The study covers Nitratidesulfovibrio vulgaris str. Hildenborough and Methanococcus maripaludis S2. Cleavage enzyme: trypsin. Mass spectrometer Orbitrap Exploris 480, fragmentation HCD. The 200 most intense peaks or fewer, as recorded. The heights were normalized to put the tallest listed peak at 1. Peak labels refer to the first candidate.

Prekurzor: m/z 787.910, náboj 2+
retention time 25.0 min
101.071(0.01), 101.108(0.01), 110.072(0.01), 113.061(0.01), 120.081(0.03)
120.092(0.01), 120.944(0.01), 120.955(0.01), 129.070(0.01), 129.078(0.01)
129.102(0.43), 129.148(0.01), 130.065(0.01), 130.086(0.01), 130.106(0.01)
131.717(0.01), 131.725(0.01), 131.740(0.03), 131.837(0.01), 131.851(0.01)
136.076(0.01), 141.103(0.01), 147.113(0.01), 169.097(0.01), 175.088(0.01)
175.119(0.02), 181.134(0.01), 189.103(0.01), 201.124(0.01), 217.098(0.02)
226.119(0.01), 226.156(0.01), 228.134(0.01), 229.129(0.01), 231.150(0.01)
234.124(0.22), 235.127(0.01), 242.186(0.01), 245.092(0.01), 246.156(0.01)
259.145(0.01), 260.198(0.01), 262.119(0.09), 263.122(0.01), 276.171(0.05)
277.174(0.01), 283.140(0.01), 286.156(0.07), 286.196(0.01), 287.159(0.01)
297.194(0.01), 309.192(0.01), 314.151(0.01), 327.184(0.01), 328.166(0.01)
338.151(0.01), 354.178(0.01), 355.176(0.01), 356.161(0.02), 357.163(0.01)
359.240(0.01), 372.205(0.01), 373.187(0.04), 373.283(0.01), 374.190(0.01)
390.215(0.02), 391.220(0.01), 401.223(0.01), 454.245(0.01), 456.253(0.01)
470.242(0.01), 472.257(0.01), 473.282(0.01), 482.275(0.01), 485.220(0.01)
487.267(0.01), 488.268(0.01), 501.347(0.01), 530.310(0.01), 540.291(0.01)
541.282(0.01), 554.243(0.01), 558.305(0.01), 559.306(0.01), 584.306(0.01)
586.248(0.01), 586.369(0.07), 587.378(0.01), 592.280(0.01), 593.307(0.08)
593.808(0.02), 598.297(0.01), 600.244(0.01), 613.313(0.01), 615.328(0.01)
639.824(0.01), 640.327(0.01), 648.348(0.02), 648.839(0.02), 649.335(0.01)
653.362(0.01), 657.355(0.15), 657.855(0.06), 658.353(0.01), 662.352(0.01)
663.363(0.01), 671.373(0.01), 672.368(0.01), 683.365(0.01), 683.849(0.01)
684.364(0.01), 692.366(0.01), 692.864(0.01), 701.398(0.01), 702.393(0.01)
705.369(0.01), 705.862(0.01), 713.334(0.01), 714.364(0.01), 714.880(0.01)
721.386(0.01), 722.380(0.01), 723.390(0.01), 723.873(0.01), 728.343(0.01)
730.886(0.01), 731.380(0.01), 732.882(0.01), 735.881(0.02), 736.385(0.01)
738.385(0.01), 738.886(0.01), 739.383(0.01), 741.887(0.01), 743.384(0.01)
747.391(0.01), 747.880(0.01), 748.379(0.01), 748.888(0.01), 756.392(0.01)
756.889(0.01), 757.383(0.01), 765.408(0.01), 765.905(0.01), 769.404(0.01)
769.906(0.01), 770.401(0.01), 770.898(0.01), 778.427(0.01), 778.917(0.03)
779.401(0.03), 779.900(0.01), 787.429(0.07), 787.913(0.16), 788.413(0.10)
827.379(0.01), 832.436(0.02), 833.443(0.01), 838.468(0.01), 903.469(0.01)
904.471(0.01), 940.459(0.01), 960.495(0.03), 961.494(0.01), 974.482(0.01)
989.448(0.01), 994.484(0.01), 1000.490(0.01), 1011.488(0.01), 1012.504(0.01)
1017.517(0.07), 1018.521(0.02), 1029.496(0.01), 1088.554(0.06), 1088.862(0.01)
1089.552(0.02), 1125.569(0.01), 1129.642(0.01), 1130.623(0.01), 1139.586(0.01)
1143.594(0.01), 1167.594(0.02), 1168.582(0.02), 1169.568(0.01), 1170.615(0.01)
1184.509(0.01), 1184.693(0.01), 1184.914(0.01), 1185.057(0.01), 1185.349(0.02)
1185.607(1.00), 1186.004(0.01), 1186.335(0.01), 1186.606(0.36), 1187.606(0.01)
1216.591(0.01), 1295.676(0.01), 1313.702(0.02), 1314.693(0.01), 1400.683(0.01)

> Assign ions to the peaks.
y1 +R = 175.12, y2 +A = 246.16, y3 +L = 359.24, y4 +N = 473.28, y5 +L = 586.37, y6 +D = 701.40, y7 +M = 832.44, y8 +A = 903.47, y9 +G = 960.50, y10 +G = 1017.52, y11 +A = 1088.55, y12 +P = 1185.61, y12^2 = 593.31, y13 +K = 1313.70, y13^2 = 657.36, y14^2 +F = 730.89, b2 +NF = 262.12, b3 +K = 390.22, b4 +P = 487.27, b5 +A = 558.31, b6 +G = 615.33, b8 +GA = 743.38, b10 +MD = 989.45, b12 +LN = 1216.59, y2-NH3 = 229.13, y4-NH3 = 456.25, y6-NH3 = 684.36, y10-NH3 = 1000.49, y12-H2O = 1167.59, y12-NH3 = 1168.58, y12-H2O^2 = 584.31, y13-H2O^2 = 648.35, y13-NH3^2 = 648.84, y14-NH3^2 = 722.38, b2-NH3 = 245.09, b3-H2O = 372.21, b3-NH3 = 373.19, b4-NH3 = 470.24, b5-H2O = 540.29, b5-NH3 = 541.28, b6-NH3 = 598.30, b7-NH3^2 = 328.17, a2 = 234.12, a5 = 530.31, prec-NH3^2 = 779.40, prec^2 = 787.91, int PA-CO = 141.10, int PA = 169.10, int PAG = 226.12, int KP = 226.16, int LN = 228.13, int FK = 276.17, int PAGG = 283.14, int KPA = 297.19, int PAGGA = 354.18, int PAGGAM = 485.22, imm K = 101.11, imm F = 120.08, a2 M+1 = 235.13, b2 M+1 = 263.12, int FK M+1 = 277.17, b3-NH3 M+1 = 374.19, b3 M+1 = 391.22, b4 M+1 = 488.27, b5 M+1 = 559.31, y5 M+1 = 587.38, y12^2 M+1 = 593.81, y13-NH3^2 M+1 = 649.34, y13^2 M+1 = 657.86, y13^2 M+2 = 658.35, prec-NH3^2 M+1 = 779.90, prec^2 M+1 = 788.41, y7 M+1 = 833.44, y8 M+1 = 904.47, y9 M+1 = 961.49, y10 M+1 = 1018.52, y11 M+1 = 1089.55, y12 M+1 = 1186.61, y12 M+2 = 1187.61

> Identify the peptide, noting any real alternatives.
{"NFKPAGGAMDLNLAR": 0.99}

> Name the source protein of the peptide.
Coenzyme F420 hydrogenase subunit alpha (fruA, Q6LXG9, Methanococcus maripaludis), residues 278 to 292.